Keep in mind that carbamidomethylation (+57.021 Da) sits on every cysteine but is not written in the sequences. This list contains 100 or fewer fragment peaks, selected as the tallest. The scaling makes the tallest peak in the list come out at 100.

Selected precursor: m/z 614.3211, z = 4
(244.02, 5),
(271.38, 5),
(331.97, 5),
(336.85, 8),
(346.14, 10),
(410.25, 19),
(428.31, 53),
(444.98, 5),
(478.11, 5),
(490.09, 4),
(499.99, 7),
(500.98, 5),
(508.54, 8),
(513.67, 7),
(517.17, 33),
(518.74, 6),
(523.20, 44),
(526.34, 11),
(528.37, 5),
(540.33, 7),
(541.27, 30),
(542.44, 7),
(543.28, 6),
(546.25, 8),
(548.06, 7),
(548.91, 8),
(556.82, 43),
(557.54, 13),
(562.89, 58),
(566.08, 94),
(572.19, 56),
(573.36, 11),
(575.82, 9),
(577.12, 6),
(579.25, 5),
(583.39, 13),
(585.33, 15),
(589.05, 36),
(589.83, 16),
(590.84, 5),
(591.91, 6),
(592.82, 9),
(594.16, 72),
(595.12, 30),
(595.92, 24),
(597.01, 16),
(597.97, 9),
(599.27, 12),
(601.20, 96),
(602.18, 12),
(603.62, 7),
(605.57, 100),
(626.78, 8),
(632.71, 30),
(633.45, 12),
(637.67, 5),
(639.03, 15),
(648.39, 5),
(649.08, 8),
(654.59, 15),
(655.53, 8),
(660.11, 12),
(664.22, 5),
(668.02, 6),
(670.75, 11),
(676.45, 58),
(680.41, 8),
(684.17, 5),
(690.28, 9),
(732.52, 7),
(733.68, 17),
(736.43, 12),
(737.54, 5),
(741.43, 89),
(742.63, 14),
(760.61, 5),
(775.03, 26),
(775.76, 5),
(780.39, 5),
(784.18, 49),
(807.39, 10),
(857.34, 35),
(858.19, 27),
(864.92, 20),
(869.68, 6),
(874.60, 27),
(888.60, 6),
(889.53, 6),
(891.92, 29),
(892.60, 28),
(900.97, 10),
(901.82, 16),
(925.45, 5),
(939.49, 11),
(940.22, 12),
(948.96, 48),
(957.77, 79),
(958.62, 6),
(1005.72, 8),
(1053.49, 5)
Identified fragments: 244.02 y_2; 428.31 y_4; 541.27 y_5; 654.59 y_6; 741.43 y_7; 888.60 y_8; 556.82 y_14(3+); 589.05 y_15(3+); 690.28 b_5; 660.11 b_10(2+); 733.68 b_11(2+); 784.18 b_12(2+); 523.20 b_12(3+); 857.34 b_13(2+); 572.19 b_13(3+); 900.97 b_14(2+); 601.20 b_14(3+); 957.77 b_15(2+); 676.45 b_16(3+); 410.25 y_4-18; 891.92 b_14-18(2+); 542.44 y_5 M+1; 655.53 y_6 M+1; 742.63 y_7 M+1
Best hit: LREQYPDRIM(ox)M(ox)TFSIIPSPK
Confidence: 99%
PTMs: oxidation on M10 and oxidation on M11
Formula: C109H176N28O32S2
Matched intensity: 42%
Bonds covered: 10 of 19
Protein match: Tubulin beta chain (TB927.1.2330, Q4GYY6)
Order not shown by the fragments: L1-Y5, D7-M10, P17-S18, P19-K20

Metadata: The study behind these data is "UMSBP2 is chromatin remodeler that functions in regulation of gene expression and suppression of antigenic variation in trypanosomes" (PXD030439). The sample derives from Trypanosoma brucei. The study examines whether the Trypanosoma brucei zinc-finger protein UMSBP2 acts as a chromatin remodeler. Proteins binding UMSBP2 were captured from cell lysate on an affinity column carrying UMSBP2, eluted with high salt, separated by SDS-PAGE, and gel bands were identified by LC-MS/MS. Conditions of this sample: material: cell lysate; treatment: affinity pull-down with TbUMSBP2 bait; extract: high-salt eluate, SDS-PAGE gel band, tryptic digest. Protease used: trypsin. The instrument in this experiment was LTQ Orbitrap; ions were fragmented by CID. Fragment m/z values are accurate only to about 0.5.